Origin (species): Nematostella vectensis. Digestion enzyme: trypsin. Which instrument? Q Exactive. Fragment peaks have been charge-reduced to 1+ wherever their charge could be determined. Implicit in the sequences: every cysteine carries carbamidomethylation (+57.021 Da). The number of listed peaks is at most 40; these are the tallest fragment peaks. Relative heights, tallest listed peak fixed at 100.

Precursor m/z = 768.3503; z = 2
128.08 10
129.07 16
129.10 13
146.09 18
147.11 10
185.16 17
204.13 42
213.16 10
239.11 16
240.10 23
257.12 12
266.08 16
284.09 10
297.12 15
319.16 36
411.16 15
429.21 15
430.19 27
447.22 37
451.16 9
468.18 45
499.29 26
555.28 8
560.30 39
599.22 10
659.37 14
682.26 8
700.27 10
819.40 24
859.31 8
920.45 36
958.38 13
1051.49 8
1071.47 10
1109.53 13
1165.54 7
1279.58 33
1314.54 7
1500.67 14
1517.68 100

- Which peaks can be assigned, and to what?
  468.18: b6-NH3
204.13: y2
560.30: y5
447.22: y4
319.16: y3
920.45: y8
1279.58: y13
430.19: y4-NH3
819.40: y7
240.10: b2-NH3
185.16: internal VI-CO
239.11: b2-H2O
429.21: y4-H2O
297.12: b3-NH3
411.16: b5-NH3
659.37: y6
129.10: y1-H2O
958.38: b10-H2O
257.12: b2
213.16: internal VI
147.11: y1
599.22: b7-NH3
1071.47: b11-H2O
700.27: b8-NH3
859.31: b9-H2O
1051.49: y9
1165.54: y11

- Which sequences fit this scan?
  QQGGGGMTCVIQDGK
Assignment confidence: confident